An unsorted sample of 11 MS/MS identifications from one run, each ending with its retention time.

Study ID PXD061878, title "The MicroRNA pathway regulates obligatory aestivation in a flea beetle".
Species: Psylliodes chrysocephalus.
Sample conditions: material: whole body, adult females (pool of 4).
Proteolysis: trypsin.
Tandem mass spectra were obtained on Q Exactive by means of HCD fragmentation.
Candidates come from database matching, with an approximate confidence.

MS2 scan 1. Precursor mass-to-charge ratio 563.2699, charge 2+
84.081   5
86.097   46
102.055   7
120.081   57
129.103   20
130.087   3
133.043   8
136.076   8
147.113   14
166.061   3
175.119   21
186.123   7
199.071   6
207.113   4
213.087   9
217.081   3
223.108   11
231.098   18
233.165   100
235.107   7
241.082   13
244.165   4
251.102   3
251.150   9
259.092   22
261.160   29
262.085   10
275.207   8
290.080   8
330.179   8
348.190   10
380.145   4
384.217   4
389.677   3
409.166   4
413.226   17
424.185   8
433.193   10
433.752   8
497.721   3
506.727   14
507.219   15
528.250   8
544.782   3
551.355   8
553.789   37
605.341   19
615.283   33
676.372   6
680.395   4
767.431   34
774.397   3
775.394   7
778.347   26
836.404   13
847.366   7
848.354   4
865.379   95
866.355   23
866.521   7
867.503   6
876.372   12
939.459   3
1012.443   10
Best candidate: LFSYSDTHR
Chance of being right: 0.99
Ion assignments: a2 233.165 | y7 865.379 | immonium F 120.081 | immonium L/I 86.097 | y5 615.283 | b2 261.160 | y6 778.347 | y1 175.119 | y3 413.226 | y8++ 506.727 | int(SY-CO) 223.108 | y8 1012.443 | b3 348.190 | y7++ 433.193 | y4 528.250 | immonium Y 136.076 | b3-H2O 330.179 | y7-H2O++ 424.185 | y7-H2O 847.366 | int(FS) 235.107 | int(DT-H2O) 199.071 | int(FS-CO) 207.113 | y7-NH3 848.354 | int(SY) 251.102 | y6++ 389.677 | int(DT) 217.081 | y8-H2O++ 497.721
Eluted at 19.8 min

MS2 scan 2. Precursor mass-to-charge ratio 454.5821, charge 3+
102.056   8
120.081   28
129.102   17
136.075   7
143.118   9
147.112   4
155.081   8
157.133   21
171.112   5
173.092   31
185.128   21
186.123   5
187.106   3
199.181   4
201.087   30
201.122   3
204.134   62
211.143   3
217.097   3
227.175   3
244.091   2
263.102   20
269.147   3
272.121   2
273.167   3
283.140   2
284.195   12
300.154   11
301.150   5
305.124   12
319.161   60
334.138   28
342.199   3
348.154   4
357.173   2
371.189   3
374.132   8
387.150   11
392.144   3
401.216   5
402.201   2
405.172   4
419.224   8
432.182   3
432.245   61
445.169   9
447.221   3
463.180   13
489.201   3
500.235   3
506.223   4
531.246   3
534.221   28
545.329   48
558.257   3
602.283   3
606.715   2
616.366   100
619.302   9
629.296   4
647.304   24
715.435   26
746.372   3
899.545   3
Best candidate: AEFDALVALIDGK
Chance of being right: 0.99
Ion assignments: y6 616.366 | y2 204.134 | y4 432.245 | y3 319.161 | y5 545.329 | a2 173.092 | b2 201.087 | int(FDA) 334.138 | b5 534.221 | immonium F 120.081 | y7 715.435 | b6 647.304 | int(AL) 185.128 | int(AL-CO) 157.133 | int(FD) 263.102 | y1-H2O 129.102 | b4 463.180 | int(ALV) 284.195 | int(DAL) 300.154 | int(VA-CO) 143.118 | b4-H2O 445.169 | int(EFD-H2O) 374.132 | immonium E 102.056 | int(VA) 171.112 | y2-H2O 186.123 | y3-H2O 301.150 | int(LI-CO) 199.181 | a5 506.223 | y1 147.112 | b3 348.154 | b6-H2O 629.296 | y5++ 273.167 | int(EFD) 392.144 | int(LI) 227.175 | b7 746.372 | y9 899.545 | y2-NH3 187.106 | int(FDAL) 447.221
Eluted at 81.0 min

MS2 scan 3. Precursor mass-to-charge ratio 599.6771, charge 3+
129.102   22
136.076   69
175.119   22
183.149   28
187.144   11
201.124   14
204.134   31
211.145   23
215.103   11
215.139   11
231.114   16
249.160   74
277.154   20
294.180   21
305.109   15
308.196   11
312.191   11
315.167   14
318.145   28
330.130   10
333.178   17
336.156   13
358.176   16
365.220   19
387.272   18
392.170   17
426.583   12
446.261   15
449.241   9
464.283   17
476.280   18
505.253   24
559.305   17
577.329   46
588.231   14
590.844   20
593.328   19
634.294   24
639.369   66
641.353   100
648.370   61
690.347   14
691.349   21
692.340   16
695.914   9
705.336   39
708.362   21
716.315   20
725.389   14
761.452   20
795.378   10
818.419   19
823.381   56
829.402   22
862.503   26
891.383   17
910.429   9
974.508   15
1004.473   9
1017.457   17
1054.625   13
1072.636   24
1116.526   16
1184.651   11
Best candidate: YISTFLPLTLATTSLR
Chance of being right: 0.99
Ion assignments: a2 249.160 | immonium Y 136.076 | y6 648.370 | y5 577.329 | int(STF-H2O) 318.145 | y8 862.503 | y10 1072.636 | y1 175.119 | int(PLT-H2O) 294.180 | y7 761.452 | b2 277.154 | y4 476.280 | b6 725.389 | int(STF) 336.156 | y10-H2O 1054.625 | int(PLT) 312.191 | int(ISTF) 449.241
Eluted at 80.1 min

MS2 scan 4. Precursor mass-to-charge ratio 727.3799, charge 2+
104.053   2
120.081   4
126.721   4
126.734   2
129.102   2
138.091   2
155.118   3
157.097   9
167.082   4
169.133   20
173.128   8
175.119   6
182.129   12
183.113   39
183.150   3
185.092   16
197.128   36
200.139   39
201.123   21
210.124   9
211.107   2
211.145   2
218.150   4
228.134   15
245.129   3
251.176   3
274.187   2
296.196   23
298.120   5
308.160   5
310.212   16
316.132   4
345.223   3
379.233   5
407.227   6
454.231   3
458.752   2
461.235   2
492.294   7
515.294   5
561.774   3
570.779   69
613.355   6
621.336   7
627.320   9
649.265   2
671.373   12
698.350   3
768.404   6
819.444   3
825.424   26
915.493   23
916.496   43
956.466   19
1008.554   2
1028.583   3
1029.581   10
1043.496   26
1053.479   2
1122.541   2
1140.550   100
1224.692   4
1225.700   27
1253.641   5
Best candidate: VTIPSMGFEFAVR
Chance of being right: 0.99
Ion assignments: y10 1140.550 | y10++ 570.779 | b2-H2O 183.113 | y7 825.424 | y9 1043.496 | b3-H2O 296.196 | b2 201.123 | y8 956.466 | int(PS) 185.092 | y11++ 627.320 | int(PS-CO) 157.097 | a2 173.128 | y4 492.294 | y5 621.336 | y6 768.404 | y1 175.119 | int(PSM-H2O) 298.120 | y11 1253.641 | int(PS-H2O) 167.082 | int(PSM) 316.132 | immonium F 120.081 | int(IP-CO) 183.150 | y10-H2O++ 561.774 | y3 345.223 | immonium M 104.053 | int(IP) 211.145 | y10-H2O 1122.541 | int(PSMGFE) 649.265 | y2 274.187
Another precursor seems to contribute: QVPVLPFPLAGDAK (2+), giving y2 218.150 | b2 228.134 | y5 461.235 | y7 671.373 | y9 915.493 | y10 1028.583 | y12 1224.692
Eluted at 68.4 min

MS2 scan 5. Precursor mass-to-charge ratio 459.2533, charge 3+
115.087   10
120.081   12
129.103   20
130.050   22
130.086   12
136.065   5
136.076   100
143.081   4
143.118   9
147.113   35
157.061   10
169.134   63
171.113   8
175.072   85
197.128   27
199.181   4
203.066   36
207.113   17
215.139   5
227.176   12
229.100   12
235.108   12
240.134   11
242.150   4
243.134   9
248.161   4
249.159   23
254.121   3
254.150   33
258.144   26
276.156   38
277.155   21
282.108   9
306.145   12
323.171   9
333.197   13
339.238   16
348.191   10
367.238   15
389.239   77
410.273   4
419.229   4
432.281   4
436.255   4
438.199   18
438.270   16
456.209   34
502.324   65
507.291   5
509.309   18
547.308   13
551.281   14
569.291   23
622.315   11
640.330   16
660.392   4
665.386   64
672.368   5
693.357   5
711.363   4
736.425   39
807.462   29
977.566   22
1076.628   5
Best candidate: DSPVGLAAYILEK
Chance of being right: 0.99
Ion assignments: immonium Y 136.076 | a2 175.072 | y3 389.239 | y4 502.324 | y5 665.386 | int(PV-CO) 169.134 | y6 736.425 | y2 276.156 | b2 203.066 | y1 147.113 | b5 456.209 | int(PVG) 254.150 | y7 807.462 | int(PV) 197.128 | y2-H2O 258.144 | int(YI-CO) 249.159 | b6 569.291 | y9 977.566 | int(YI) 277.155 | y1-H2O 129.103 | b5-H2O 438.199 | int(PVGLAA) 509.309 | int(AY-CO) 207.113 | int(PVGLA) 438.270 | b7 640.330 | b6-H2O 551.281 | y5++ 333.197 | int(IL) 227.176 | int(AY) 235.108 | int(AAY) 306.145 | y1-NH3 130.086 | b7-H2O 622.315 | int(AYI) 348.191 | int(AA-CO) 115.087 | int(LE) 243.134 | b3-H2O 282.108 | int(GL-CO) 143.118 | int(GL) 171.113 | int(LE-CO) 215.139 | b8-H2O 693.357 | y10 1076.628 | int(GLA) 242.150 | int(AA) 143.081 | int(LAAY) 419.229 | b8 711.363 | int(IL-CO) 199.181
Eluted at 74.3 min

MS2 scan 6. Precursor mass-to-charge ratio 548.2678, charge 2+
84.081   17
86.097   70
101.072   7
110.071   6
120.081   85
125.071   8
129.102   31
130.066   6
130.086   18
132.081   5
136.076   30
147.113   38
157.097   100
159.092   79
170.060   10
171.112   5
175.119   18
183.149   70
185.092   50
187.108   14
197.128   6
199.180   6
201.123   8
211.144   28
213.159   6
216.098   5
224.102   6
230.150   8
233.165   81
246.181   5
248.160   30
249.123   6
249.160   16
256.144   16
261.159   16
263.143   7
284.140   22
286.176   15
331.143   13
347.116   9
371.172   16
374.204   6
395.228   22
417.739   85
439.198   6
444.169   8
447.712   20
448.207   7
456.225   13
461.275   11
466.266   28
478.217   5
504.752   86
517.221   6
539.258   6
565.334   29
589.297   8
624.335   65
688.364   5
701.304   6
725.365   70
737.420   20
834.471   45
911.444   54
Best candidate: SPWC(cam)VAFTK
Chance of being right: 0.99
Ion assignments: a2 157.097 | y8++ 504.752 | immonium F 120.081 | immonium W 159.092 | y6 725.365 | y7 911.444 | b2 185.092 | y1 147.113 | y1-H2O 129.102 | y2 248.160 | y5 565.334 | y4 466.266 | y3 395.228 | int(PW) 284.140 | y7-NH3++ 447.712 | y1-NH3 130.086 | immonium K-NH3 84.081 | int(PW-CO) 256.144 | b3 371.172 | int(C(cam)VA) 331.143 | y7++ 456.225 | int(WC(cam)) 347.116 | int(PWC(cam)) 444.169 | y2-H2O 230.150 | int(WC(cam)VA) 517.221 | int(FT) 249.123 | b6 701.304 | p-H2O++ 539.258 | int(VA) 171.112
Eluted at 40.8 min

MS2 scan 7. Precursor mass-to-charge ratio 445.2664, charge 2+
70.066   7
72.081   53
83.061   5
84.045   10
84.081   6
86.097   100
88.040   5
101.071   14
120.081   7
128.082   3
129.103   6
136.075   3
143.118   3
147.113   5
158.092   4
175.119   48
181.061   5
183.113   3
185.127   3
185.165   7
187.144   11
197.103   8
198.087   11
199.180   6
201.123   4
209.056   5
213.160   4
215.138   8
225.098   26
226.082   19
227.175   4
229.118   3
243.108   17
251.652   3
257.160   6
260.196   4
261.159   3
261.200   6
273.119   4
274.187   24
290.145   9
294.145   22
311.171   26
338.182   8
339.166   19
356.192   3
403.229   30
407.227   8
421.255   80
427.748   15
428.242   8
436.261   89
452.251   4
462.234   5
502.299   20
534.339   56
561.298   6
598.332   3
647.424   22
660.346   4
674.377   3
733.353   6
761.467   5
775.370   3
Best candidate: QNILFVR
Chance of being right: 0.98
Ion assignments: immonium L/I 86.097 | p-H2O++ 436.261 | y3 421.255 | y4 534.339 | immonium V 72.081 | y1 175.119 | b2-H2O 225.098 | y2 274.187 | y5 647.424 | b2-NH3 226.082 | b3-NH3 339.166 | b2 243.108 | a1 101.071 | immonium Q-NH3 84.045 | b3-H2O 338.182 | immonium F 120.081 | int(IL-CO) 199.180 | y2-NH3 257.160 | y6 761.467 | y1-NH3 158.092 | b4-NH3 452.251 | int(IL) 227.175 | int(LF) 261.159 | b3 356.192 | b5-H2O 598.332
Another precursor seems to contribute: KFADVGDVVIDR (3+), giving y2 290.145 | y3 403.229 | b4 462.234 | y4 502.299 | b5 561.298 | b7 733.353
Eluted at 35.0 min

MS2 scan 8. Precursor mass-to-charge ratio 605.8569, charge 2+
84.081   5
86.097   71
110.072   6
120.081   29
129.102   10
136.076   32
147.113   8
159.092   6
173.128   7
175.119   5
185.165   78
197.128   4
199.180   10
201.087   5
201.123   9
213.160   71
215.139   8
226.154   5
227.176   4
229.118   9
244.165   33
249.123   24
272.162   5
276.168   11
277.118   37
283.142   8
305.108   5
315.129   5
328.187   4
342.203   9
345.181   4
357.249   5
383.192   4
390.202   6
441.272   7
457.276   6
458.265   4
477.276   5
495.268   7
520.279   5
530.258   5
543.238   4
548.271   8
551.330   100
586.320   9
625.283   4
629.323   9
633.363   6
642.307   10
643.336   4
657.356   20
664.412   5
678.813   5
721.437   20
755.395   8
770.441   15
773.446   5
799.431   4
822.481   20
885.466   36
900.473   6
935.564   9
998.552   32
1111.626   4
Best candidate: VLIDLAENVPK
Chance of being right: 0.99
Ion assignments: a2 185.165 | b2 213.160 | immonium L/I 86.097 | y8 885.466 | y2 244.165 | y9 998.552 | y6 657.356 | y7 770.441 | int(LI-CO) 199.180 | y1-H2O 129.102 | int(ID) 229.118 | int(ID-CO) 201.123 | int(LID) 342.203 | y5 586.320 | y1 147.113 | b4 441.272 | y4 457.276 | immonium K-NH3 84.081 | int(AE) 201.087 | y2-H2O 226.154 | int(AEN) 315.129 | y10 1111.626 | int(LI) 227.176 | int(VP) 197.128
Eluted at 50.7 min

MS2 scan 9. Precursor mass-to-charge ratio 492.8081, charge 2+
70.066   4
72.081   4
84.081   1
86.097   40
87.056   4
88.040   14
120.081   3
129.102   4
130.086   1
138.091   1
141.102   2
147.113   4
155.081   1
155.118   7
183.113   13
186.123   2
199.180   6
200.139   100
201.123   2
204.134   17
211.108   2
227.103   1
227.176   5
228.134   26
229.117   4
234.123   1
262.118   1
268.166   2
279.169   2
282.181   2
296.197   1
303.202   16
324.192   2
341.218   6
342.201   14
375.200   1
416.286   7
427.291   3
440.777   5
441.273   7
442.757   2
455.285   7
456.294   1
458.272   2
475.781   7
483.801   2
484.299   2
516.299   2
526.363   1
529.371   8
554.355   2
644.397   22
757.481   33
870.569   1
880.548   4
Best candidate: NLLDLLVGK
Chance of being right: 0.99
Ion assignments: a2 200.139 | immonium L/I 86.097 | y7 757.481 | b2 228.134 | y6 644.397 | y2 204.134 | y3 303.202 | immonium D 88.040 | int(LLD) 342.201 | y5 529.371 | y4 416.286 | int(DLLV) 441.273 | int(LLDL) 455.285 | b3 341.218 | int(LL-CO) 199.180 | int(LL) 227.176 | int(LD) 229.117 | y1 147.113 | immonium V 72.081 | a1 87.056 | y1-H2O 129.102 | y2-H2O 186.123 | int(LD-CO) 201.123 | b2-NH3 211.108 | p-NH3++ 484.299 | b3-NH3 324.192 | p-H2O++ 483.801 | immonium K-NH3 84.081 | y8 870.569 | y1-NH3 130.086
Eluted at 76.4 min

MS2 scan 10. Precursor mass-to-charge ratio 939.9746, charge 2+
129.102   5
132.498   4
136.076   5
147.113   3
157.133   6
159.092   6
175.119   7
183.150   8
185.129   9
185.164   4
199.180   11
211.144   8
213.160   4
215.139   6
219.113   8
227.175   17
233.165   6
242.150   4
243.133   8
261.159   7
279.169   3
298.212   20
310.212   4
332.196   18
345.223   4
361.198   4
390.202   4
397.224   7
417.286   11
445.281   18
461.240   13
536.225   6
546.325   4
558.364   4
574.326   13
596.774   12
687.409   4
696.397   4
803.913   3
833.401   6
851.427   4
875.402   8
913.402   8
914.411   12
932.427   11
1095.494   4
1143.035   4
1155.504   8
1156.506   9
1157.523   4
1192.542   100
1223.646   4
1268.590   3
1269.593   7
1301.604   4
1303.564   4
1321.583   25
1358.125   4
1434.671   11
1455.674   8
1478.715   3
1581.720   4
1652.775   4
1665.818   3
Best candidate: IIAFLEPYGPIESC(cam)NR
Chance of being right: 0.99
Ion assignments: y10 1192.542 | y11 1321.583 | b3 298.212 | b4 445.281 | int(IAF) 332.196 | b2 227.175 | int(AFLE) 461.240 | y10++ 596.774 | y8-H2O 914.411 | y8 932.427 | a2 199.180 | y12 1434.671 | a4 417.286 | int(IA) 185.129 | int(LE) 243.133 | int(PI) 211.144 | int(PI-CO) 183.150 | int(AF) 219.113 | y7 875.402 | y1 175.119 | int(FL) 261.159 | y4 536.225 | int(IA-CO) 157.133 | int(FL-CO) 233.165 | int(LE-CO) 215.139 | immonium Y 136.076 | y14 1652.775 | y11-H2O 1303.564 | b5 558.364 | y9 1095.494 | int(FLE) 390.202 | b6 687.409
Another precursor seems to contribute: VLPIWINQPADYYER (2+), giving b2 213.160 | b3 310.212 | y7 913.402 | y9 1155.504 | y10 1268.590
Eluted at 67.5 min

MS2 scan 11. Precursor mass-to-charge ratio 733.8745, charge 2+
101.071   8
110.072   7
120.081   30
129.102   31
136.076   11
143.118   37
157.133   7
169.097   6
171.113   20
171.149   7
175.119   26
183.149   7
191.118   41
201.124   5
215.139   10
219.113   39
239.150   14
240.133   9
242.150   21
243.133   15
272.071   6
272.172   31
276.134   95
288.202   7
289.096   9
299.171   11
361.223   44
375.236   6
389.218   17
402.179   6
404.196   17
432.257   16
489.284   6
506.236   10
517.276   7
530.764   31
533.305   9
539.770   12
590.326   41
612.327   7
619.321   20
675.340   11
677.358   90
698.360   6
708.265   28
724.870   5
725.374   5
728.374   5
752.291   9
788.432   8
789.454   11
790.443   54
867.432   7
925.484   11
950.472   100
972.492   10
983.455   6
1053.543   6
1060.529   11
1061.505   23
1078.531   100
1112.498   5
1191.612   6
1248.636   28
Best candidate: AFGIQC(cam)LSGTGSLR
Chance of being right: 0.99
Ion assignments: y9 950.472 | y10 1078.531 | b3 276.134 | y7 677.358 | y8 790.443 | a4 361.223 | y6 590.326 | a2 191.118 | b2 219.113 | int(GI-CO) 143.118 | y10-H2O++ 530.764 | immonium F 120.081 | y12 1248.636 | y1 175.119 | y10-NH3 1061.505 | int(IQ) 242.150 | int(GI) 171.113 | b4 389.218 | y4 432.257 | y10++ 539.770 | int(GIQ) 299.171 | y10-H2O 1060.529 | y5 533.305 | int(QC(cam)) 289.096 | immonium Q 101.071 | b5 517.276 | y2 288.202 | y3 375.236 | y13++ 698.360 | y11 1191.612 | int(IQC(cam)) 402.179 | a5 489.284 | p-H2O++ isotope 725.374 | p-H2O++ 724.870 | int(LS) 201.124
Eluted at 47.4 min